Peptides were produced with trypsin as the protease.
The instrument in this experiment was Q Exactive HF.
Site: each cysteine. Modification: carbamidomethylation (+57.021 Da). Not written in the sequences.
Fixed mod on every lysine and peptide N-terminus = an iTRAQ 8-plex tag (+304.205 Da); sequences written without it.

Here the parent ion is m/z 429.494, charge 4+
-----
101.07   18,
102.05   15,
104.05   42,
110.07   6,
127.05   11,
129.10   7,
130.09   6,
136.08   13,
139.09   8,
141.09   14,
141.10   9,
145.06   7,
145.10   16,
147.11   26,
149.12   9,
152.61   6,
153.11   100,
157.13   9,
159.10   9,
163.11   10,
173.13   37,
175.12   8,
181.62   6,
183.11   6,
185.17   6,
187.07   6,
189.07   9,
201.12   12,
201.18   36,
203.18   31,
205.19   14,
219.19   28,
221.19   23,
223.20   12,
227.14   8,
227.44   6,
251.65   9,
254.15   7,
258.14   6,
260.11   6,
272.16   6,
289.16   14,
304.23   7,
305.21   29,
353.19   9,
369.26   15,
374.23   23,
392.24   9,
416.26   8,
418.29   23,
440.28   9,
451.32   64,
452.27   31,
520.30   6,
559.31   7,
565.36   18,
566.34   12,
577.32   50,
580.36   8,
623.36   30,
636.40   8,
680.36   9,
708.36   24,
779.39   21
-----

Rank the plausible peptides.
SQGMALSLGDK, 0.99

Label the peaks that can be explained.
m/z 101.07: imm. Q
m/z 104.05: imm. M
m/z 258.14: int(SLG)
m/z 272.16: int(ALS)
m/z 305.21: intact tag
m/z 392.24: b1
m/z 451.32: y1
m/z 520.30: b2
m/z 559.31: b3-18
m/z 566.34: y2
m/z 577.32: b3
m/z 623.36: y3
m/z 680.36: a4
m/z 708.36: b4
m/z 779.39: b5